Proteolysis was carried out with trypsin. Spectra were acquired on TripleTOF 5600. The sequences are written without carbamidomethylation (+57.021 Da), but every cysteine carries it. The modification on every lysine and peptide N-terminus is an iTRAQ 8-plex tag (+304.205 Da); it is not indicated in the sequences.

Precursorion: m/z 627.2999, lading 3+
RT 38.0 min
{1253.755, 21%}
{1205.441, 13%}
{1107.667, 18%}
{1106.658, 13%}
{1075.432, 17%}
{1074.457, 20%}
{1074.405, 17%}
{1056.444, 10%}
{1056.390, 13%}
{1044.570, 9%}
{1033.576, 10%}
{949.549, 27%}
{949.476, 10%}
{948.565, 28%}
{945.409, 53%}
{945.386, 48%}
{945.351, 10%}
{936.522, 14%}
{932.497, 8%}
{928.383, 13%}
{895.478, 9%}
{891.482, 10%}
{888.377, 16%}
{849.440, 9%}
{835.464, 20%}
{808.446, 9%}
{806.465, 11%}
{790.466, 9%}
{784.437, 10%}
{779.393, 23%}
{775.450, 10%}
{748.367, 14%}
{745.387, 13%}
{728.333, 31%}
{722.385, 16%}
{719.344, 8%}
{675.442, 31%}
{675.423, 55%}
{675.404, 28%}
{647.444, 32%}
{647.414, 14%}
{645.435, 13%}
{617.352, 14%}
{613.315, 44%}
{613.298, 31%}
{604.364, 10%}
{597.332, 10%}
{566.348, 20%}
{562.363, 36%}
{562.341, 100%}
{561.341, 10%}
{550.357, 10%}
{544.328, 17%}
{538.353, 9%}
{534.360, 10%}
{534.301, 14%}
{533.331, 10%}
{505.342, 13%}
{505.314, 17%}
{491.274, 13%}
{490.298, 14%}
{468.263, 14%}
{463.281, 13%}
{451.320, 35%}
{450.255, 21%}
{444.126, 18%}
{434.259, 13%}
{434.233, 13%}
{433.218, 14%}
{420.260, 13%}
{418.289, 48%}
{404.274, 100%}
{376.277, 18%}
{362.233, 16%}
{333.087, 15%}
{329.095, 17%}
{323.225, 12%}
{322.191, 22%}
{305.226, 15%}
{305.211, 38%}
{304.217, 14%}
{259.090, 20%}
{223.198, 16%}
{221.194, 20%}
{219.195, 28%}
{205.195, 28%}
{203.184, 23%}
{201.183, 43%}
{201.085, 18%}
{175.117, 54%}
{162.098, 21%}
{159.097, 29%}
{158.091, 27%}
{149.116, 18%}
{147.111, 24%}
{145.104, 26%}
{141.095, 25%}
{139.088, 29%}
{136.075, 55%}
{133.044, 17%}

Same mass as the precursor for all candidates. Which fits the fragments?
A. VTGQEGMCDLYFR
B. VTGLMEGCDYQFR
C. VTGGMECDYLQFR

B, sequence VTGLMEGCDYQFR.

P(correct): 0.99
Ions assigned:
m/z 404.274: b1
m/z 562.341: b3
m/z 136.075: immonium Y
m/z 175.117: y1
m/z 945.386: y7
m/z 613.315: y4
m/z 305.211: tag ion
m/z 675.442: b4
m/z 728.333: y5
m/z 158.091: y1-NH3
m/z 322.191: y2
m/z 450.255: y3
m/z 133.044: immonium C(cam)
m/z 888.377: y6
m/z 333.087: internal GCD
m/z 433.218: y3-NH3
m/z 806.465: b5
m/z 534.360: a3